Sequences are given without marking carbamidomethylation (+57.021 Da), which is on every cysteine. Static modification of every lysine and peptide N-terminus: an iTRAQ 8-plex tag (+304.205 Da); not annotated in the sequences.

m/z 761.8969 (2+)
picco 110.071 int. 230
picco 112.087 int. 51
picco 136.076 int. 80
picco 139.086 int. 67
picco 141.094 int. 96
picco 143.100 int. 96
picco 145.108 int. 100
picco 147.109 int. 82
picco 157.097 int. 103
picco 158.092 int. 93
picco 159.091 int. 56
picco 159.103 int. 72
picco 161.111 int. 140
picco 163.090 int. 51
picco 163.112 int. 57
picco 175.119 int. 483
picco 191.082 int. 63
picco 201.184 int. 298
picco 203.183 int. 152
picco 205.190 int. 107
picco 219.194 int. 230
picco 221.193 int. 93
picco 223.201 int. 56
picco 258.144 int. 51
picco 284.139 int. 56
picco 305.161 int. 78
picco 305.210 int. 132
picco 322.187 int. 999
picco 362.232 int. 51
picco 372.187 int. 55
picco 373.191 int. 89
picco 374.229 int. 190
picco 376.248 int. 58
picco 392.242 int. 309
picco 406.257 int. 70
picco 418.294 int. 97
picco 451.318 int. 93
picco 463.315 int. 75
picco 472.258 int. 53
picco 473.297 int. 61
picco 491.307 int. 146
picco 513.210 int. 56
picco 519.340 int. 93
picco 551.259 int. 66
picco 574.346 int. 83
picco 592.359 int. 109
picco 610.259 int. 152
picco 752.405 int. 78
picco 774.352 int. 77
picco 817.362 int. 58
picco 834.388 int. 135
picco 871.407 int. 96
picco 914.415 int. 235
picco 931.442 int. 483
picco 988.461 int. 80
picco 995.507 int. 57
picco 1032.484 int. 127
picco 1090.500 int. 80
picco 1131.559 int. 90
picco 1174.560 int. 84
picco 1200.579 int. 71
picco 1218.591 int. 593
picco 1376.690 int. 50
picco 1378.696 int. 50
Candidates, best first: {"SVTPPWGGDFR": 0.99}
PTMs: only the fixed ones | Intensity explained: 48% | Backbone bonds with an ion: 7 of 10 | Protein: NADPH-dependent FMN reductase-like domain-containing protein (PHATRDRAFT_37671, B7G3F2) | Protein positions: 83-93 | Order not fixed by the main ion series: P5-W6, G7-D9
Identified fragments: 175.119 (y1+) | 322.187 (y2+) | 551.259 (y5+) | 834.388 (y7+) | 931.442 (y8+) | 1032.484 (y9+) | 1131.559 (y10+) | 392.242 (b1+) | 491.307 (b2+) | 592.359 (b3+) | 158.092 (y1-NH3+) | 305.161 (y2-NH3+) | 817.362 (y7-NH3+) | 914.415 (y8-NH3+) | 473.297 (b2-H2O+) | 574.346 (b3-H2O+) | 463.315 (a2+) | 284.139 (internal PW) | 513.210 (internal PWGGD) | 610.259 (internal PPWGGD) | 112.087 (Imm-R-NH3) | 159.091 (Imm-W) | 305.210 (intact tag)

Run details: Source organism: Phaeodactylum tricornutum. Sample details: material: cells. The proteins were cleaved with trypsin. Data acquired on LTQ Orbitrap Velos.